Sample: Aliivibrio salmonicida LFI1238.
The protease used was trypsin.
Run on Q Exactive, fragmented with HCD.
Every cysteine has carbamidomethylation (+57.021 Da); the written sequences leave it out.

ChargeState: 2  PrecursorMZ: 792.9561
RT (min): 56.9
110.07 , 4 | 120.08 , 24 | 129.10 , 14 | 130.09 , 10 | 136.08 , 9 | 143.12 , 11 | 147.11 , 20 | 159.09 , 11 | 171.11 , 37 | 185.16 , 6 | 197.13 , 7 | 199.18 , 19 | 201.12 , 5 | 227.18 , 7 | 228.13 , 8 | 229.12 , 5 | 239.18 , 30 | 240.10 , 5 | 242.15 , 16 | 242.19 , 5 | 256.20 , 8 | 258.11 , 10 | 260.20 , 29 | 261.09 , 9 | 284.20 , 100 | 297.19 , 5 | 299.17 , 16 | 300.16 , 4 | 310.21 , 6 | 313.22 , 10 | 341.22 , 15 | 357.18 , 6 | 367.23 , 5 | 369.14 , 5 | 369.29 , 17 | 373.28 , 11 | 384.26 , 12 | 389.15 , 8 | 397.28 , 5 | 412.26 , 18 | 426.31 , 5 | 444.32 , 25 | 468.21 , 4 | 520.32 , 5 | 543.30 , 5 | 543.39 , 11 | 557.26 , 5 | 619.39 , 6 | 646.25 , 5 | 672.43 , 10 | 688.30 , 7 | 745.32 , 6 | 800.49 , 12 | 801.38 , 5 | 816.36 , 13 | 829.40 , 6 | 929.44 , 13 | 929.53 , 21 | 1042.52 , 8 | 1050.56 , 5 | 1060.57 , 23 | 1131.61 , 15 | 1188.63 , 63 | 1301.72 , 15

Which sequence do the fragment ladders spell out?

Precursor m/z = 792.9561, charge = 2+, neutral mass = 1583.898 Da.

y ladder, read from the C-terminal end, beginning with water plus a proton (19.018):
y1 147.11: +128.09 = K
y2 260.20: +113.09 = L/I
y3 373.28: +113.08 = L/I
y4 444.32: +71.04 = A
y5 543.39: +99.07 = V
y6 672.43: +129.04 = E
y7 800.49: +128.06 = Q
y8 929.53: +129.04 = E
y9 1060.57: +131.04 = M
y10 1131.61: +71.04 = A
y11 1188.63: +57.02 = G
y12 1301.72: +113.09 = L/I
Last y -> MH+ (whole peptide): 283.18 = unidentified residues

We read the b series from the N-terminus, starting from a proton (1.007):
b2 171.11: +170.10 = a mass that would fit A + V, or G + L/I
b3 284.20: +113.09 = L/I
b4 397.28: +113.08 = L/I
b 1042.52: +645.24 = unidentified residues

From these steps alone: {170.10}LLGAMEQEVALLK. Mass does not tell L from I, so L stands for either.

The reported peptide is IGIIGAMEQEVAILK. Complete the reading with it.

IG accounts for the 170.10 gap (calc. 170.106).
Whole peptide: calculated 1583.896 Da, measured 1583.898.

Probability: 99%
Interpreted peaks:
129.10: y1-H2O+
130.09: y1-NH3+
143.12: a2+
147.11: y1+
171.11: b2+
199.18: int. II-CO
201.12: int. EV-CO
227.18: int. II
229.12: int. EV
240.10: int. EQ-H2O
242.15: int. IGA
242.19: y2-H2O+
256.20: a3+
258.11: int. EQ
260.20: y2+
261.09: int. ME
284.20: b3+
300.16: int. EVA
341.22: int. GIIG
357.18: int. QEV
369.29: a4+
373.28: y3+
389.15: int. MEQ
397.28: b4+
426.31: y4-H2O+
444.32: y4+
543.39: y5+
672.43: y6+
800.49: y7+
929.53: y8+
1042.52: b10+
1060.57: y9+
1131.61: y10+
1188.63: y11+
1301.72: y12+